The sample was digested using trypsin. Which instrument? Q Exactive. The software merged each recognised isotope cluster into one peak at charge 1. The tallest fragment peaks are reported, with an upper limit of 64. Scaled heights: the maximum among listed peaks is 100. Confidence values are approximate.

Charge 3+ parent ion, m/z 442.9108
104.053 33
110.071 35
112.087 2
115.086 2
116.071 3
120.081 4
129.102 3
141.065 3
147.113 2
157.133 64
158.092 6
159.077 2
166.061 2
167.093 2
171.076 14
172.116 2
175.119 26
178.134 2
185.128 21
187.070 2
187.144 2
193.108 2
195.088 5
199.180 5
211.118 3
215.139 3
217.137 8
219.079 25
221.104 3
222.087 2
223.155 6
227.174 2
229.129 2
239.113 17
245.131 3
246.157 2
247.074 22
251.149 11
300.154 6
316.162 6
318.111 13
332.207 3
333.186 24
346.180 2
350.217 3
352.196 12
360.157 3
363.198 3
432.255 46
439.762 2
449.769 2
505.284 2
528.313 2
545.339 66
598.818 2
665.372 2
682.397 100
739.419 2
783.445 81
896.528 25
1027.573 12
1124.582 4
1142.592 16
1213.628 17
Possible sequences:
1) LADMLTHLVSAR (99%)
Molecular formula: C57H99N17O17S; Theoretical neutral mass: 1325.7126 Da; Bonds covered: 11 of 11
Identified fragments: {"104.053": "immonium M", "110.071": "immonium H", "112.087": "immonium R-NH3", "141.065": "int SA-H2O", "157.133": "a2", "158.092": "y1-NH3", "159.077": "int SA", "175.119": "y1", "185.128": "b2", "187.070": "int AD", "187.144": "int LT-CO", "211.118": "int TH-CO", "215.139": "int LT", "217.137": "int ML-CO", "219.079": "int DM-CO", "221.104": "int TH-H2O", "223.155": "int HL-CO", "229.129": "y2-NH3", "239.113": "int TH", "245.131": "int ML", "246.157": "y2", "247.074": "int DM", "251.149": "int HL", "300.154": "b3", "316.162": "y3-NH3", "318.111": "int ADM", "333.186": "y3", "346.180": "int MLT", "350.217": "int HLV", "352.196": "int LTH", "360.157": "int DML", "432.255": "y4", "439.762": "y8-H2O^2+", "505.284": "y9-H2O^2+", "528.313": "y5-NH3", "545.339": "y5", "665.372": "y6-NH3", "682.397": "y6", "783.445": "y7", "896.528": "y8", "1027.573": "y9", "1124.582": "y10-H2O", "1142.592": "y10", "1213.628": "y11"}